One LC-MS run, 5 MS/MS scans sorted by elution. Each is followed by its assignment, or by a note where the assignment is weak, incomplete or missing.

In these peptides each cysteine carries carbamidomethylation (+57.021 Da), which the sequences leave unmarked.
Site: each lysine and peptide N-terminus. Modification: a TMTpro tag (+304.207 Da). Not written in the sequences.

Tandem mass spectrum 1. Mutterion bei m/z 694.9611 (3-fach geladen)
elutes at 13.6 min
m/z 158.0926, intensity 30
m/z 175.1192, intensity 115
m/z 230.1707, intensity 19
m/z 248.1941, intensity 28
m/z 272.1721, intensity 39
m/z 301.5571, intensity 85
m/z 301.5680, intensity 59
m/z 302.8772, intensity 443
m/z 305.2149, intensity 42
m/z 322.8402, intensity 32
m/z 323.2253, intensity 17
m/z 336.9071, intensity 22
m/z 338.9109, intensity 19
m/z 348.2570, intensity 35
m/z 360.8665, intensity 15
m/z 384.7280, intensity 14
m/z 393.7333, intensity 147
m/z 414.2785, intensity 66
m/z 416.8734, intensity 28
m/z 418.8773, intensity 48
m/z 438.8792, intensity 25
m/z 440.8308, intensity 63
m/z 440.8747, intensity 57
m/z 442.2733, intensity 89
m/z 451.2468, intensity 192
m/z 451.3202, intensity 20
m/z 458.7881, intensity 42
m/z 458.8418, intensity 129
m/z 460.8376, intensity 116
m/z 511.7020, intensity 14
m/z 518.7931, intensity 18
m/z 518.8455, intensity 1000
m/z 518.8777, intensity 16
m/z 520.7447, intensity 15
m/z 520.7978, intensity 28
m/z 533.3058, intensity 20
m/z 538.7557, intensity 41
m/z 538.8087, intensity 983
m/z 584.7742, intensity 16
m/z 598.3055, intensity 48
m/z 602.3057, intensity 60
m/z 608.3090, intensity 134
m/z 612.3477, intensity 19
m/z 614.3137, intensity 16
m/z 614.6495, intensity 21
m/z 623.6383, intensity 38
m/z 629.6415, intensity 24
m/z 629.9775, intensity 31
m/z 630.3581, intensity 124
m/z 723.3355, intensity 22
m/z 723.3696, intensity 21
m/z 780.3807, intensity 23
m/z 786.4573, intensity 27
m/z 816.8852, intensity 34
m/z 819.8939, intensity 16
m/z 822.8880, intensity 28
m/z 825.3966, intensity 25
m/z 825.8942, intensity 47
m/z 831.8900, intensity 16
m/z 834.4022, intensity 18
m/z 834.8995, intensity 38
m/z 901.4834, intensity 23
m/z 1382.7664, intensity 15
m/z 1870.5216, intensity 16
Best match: HS(ph)S(ph)GSM(ox)DDRPSISAR
Confidence in the match: outside chance
Other possibilities: HS(ph)SGS(ph)M(ox)DDRPSISAR [outside chance]; HSS(ph)GS(ph)M(ox)DDRPSISAR [outside chance]
Too few site-determining ions to place the modification firmly.
Assignments (best match): y1-NH3+ at 158.09; y1+ at 175.12; cleaved tag at 305.21; y7-H2O++ at 384.73; y7++ at 393.73; a1+ at 414.28; b1+ at 442.27; y8++ at 451.25; y5+ at 533.31; y6-H2O+ at 612.35; y6+ at 630.36; y7+ at 786.46; y8+ at 901.48

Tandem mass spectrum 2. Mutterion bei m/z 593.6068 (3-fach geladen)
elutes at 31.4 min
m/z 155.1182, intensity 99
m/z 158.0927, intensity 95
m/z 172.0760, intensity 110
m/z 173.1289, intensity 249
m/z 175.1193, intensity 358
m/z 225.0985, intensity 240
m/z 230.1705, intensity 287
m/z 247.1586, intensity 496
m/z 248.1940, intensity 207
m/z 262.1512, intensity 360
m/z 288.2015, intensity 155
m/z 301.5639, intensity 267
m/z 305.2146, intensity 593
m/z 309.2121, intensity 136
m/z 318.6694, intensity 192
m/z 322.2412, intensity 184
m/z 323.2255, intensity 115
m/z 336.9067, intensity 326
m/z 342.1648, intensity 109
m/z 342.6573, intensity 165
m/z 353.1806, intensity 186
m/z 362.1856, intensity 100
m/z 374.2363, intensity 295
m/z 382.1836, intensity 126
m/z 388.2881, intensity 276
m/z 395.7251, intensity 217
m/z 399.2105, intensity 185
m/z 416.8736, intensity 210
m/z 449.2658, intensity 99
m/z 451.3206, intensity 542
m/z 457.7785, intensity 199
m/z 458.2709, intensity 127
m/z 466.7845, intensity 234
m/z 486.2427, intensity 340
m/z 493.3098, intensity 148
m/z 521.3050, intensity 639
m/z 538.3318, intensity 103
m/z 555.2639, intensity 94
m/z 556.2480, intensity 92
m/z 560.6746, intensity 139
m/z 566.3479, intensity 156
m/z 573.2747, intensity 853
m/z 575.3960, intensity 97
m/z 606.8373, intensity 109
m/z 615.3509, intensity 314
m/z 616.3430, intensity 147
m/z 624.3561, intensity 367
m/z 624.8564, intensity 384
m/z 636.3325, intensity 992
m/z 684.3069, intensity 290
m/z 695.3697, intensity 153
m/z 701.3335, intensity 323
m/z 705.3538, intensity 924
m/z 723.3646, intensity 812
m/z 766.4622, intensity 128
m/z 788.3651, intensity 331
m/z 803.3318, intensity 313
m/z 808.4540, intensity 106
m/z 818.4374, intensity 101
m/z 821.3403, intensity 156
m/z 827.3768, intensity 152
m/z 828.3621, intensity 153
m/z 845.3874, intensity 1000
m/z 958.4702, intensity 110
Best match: S(ph)FDSLGSQSSHSR
Confidence in the match: secure
Formula: C64[13C]7H113N20[15N]2O29P
Assignments: y1-NH3+ at 158.09; y1+ at 175.12; int(SH) at 225.10; y2+ at 262.15; cleaved tag at 305.21; y6-H2O++ at 342.16; y6-NH3++ at 342.66; y3-NH3+ at 382.18; y3+ at 399.21; y4+ at 486.24; b2-H3PO4+ at 521.31; y5-H2O+ at 555.26; y5-NH3+ at 556.25; y5+ at 573.27; b3-H3PO4+ at 636.33; y6-NH3+ at 684.31; y6+ at 701.33; b4-H3PO4+ at 723.36; y7+ at 788.37; b4-H2O+ at 803.33; b4+ at 821.34; y8-H2O+ at 827.38; y8-NH3+ at 828.36; y8+ at 845.39; y9+ at 958.47

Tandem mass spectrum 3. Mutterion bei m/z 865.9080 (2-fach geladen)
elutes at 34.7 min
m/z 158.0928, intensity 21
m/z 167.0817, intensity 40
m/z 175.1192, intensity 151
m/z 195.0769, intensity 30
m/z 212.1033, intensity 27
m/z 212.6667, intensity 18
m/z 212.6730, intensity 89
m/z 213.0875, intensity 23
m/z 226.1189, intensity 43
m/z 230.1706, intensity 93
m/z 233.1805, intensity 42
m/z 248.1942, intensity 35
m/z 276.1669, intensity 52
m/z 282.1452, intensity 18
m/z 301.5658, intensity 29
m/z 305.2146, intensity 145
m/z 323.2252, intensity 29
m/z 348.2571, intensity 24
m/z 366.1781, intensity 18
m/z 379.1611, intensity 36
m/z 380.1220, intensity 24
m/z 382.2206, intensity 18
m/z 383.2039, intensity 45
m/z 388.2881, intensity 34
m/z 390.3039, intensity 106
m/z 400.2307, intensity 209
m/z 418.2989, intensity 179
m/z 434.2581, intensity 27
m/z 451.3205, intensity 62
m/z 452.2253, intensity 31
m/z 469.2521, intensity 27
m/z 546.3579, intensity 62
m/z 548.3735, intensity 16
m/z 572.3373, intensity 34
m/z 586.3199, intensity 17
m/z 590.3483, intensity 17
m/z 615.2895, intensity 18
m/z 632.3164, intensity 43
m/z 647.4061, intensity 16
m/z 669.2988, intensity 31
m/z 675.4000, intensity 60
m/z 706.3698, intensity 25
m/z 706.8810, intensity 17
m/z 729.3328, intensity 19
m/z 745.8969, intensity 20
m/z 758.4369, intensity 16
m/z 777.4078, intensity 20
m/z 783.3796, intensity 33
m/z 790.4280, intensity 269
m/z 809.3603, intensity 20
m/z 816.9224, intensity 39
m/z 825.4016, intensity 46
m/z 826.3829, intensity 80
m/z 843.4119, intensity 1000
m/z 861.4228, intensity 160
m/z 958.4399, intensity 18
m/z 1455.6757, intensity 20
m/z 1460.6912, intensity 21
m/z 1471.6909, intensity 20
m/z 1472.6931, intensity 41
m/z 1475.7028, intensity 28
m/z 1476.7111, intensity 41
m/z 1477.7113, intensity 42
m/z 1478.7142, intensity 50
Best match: LQEDPNYS(ph)PQR
Confidence in the match: secure
Formula: C65[13C]7H113N18[15N]2O27P
Assignments: y1-NH3+ at 158.09; y1+ at 175.12; int(PN) at 212.10; int(DP) at 213.09; int(PQ) at 226.12; cleaved tag at 305.21; y3-H2O+ at 382.22; y3-NH3+ at 383.20; a1+ at 390.30; y3+ at 400.23; b1+ at 418.30; y4-H3PO4+ at 469.25; b2+ at 546.36; y5-H3PO4+ at 632.32; a3+ at 647.41; b3+ at 675.40; b4+ at 790.43; p-H3PO4++ at 816.92; y7-H3PO4+ at 843.41; y8-H3PO4+ at 958.44

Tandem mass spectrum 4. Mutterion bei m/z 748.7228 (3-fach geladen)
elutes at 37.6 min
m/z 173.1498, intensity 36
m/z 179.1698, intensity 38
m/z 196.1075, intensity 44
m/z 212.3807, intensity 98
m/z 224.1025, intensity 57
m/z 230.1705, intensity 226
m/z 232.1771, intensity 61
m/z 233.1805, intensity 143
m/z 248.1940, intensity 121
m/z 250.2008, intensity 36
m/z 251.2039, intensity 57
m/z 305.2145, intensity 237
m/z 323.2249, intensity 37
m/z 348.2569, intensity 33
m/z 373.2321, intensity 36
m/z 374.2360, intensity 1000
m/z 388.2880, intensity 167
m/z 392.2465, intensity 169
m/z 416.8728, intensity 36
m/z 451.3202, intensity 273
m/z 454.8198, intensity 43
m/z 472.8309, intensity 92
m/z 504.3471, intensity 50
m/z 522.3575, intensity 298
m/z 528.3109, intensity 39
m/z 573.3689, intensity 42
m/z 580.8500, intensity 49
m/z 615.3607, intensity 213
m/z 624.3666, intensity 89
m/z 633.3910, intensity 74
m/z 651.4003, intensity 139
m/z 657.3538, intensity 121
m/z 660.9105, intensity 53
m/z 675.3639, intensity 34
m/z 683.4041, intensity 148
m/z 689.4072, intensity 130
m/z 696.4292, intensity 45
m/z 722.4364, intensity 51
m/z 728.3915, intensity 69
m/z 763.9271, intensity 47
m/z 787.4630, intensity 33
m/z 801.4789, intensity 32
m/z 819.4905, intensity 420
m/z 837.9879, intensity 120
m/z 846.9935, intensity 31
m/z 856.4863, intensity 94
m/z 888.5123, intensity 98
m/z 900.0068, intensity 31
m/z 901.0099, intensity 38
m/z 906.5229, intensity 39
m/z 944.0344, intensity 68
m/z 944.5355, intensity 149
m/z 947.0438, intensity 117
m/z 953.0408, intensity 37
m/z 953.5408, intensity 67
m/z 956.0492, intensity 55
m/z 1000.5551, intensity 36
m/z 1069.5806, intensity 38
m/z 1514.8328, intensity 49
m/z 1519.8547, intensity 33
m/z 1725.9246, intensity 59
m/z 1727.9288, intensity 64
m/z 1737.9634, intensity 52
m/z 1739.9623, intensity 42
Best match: S(ph)PGEAKS(ph)PAEAK
Confidence in the match: secure
Formula: C73[13C]21H159N17[15N]6O34P2
Assignments: cleaved tag at 305.21; y1+ at 451.32; y2-H2O+ at 504.35; y2+ at 522.36; b3-H3PO4+ at 528.31; b6-H3PO4++ at 580.85; y3-H2O+ at 633.39; y3+ at 651.40; b4-H3PO4+ at 657.35; y7-H3PO4++ at 660.91; y8-H3PO4++ at 696.43; y4+ at 722.44; b5-H3PO4+ at 728.39; int(PGEAK) at 787.46; y5-H2O+ at 801.48; y5+ at 819.49; y11-H3PO4++ at 837.99; y6-H3PO4+ at 888.51

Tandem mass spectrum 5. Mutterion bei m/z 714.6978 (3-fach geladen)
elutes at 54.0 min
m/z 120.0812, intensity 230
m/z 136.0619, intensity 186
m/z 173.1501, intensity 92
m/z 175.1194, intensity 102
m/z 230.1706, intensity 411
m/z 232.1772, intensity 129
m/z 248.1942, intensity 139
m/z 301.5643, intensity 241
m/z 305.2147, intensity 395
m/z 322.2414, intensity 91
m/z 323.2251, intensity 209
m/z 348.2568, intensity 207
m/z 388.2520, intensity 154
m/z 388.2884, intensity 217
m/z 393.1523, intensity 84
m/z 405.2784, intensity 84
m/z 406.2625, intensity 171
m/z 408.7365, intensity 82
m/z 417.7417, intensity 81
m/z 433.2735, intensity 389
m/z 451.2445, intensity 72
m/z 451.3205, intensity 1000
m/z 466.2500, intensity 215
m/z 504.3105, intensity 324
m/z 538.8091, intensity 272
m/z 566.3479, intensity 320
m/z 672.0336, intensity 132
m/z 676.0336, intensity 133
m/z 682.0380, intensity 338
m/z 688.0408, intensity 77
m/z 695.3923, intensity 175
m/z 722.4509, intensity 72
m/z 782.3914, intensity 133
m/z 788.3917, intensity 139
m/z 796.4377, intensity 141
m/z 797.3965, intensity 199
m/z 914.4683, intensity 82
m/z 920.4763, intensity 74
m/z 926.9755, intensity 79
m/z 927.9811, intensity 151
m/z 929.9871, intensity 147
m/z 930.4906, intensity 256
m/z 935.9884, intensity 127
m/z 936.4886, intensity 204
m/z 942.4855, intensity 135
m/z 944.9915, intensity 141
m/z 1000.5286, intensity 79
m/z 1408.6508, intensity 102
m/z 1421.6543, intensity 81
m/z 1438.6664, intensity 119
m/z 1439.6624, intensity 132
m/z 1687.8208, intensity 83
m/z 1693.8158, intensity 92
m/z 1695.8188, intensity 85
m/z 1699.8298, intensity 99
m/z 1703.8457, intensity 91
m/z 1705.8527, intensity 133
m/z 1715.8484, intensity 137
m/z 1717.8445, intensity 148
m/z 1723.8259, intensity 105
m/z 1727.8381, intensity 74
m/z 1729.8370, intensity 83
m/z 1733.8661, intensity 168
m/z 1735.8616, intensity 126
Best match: QASS(ph)RDLGFTEDK
Confidence in the match: uncertain
Other possibilities: QAS(ph)SRDLGFTEDK [uncertain]
Too few site-determining ions to place the modification firmly.
Assignments (best match): imm F at 120.08; cleaved tag at 305.21; a1+ at 405.28; b5-H3PO4++ at 408.74; b1+ at 433.27; y1+ at 451.32; b6-H3PO4++ at 466.25; b2+ at 504.31; y2+ at 566.35; p-H3PO4+++ at 682.04; y3+ at 695.39; y4+ at 796.44; b12-H3PO4++ at 797.40; y6+ at 1000.53

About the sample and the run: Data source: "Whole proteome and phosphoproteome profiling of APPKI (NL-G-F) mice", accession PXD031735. Source species: Mus musculus. The protease used was trypsin. How were the spectra acquired? On Q Exactive HF, using HCD.